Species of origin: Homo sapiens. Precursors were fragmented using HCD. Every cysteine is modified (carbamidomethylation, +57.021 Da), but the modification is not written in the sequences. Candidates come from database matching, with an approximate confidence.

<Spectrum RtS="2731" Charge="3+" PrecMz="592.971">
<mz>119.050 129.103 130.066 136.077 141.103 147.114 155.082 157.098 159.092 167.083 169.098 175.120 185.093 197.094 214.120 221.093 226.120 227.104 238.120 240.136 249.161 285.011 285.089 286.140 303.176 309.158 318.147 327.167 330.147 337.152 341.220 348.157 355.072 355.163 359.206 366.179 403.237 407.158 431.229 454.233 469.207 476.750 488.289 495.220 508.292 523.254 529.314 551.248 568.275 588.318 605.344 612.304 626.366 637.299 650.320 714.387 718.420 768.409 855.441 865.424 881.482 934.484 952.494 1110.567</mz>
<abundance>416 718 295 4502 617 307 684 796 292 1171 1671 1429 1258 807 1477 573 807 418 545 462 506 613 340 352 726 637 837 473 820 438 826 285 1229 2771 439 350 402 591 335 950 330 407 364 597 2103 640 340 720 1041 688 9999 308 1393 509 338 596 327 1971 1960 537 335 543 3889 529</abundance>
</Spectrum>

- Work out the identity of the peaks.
  y1 = 175.120; y4 = 508.292; y5 = 605.344; y5++ = 303.176; y6 = 768.409; y7 = 855.441; y8 = 952.494; y8++ = 476.750; y10 = 1110.567; b2 = 214.120; b6 = 568.275; y5-NH3 = 588.318; y8-H2O = 934.484; b2-NH3 = 197.094; b6-NH3 = 551.248; b7-NH3 = 650.320; PA-CO internal = 141.103; PG internal = 155.082; PS-CO internal = 157.098; PS-H2O internal = 167.083; PA internal = 169.098; PS internal = 185.093; GY internal = 221.093; PAG internal = 226.120; GEV internal = 286.140; YPG internal = 318.147; PSY-H2O internal = 330.147; PSY internal = 348.157; PAGE internal = 355.163; PGYL internal = 431.229; PAGEV internal = 454.233; imm Y = 136.077

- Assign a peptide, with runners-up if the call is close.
  VNPAGEVSAPSYPGYLR (99%)

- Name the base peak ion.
  Assignment for m/z 605.344: y5, i.e. the last 5 residues (PGYLR), charge 1+.

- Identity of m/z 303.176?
  The peak at m/z 303.176 is the ion y5++, which here means the last 5 residues (PGYLR), charge 2+.

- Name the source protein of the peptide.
  Spartin (SPART, Q8N0X7), residues 233 to 249.

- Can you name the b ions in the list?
  b2 and b6.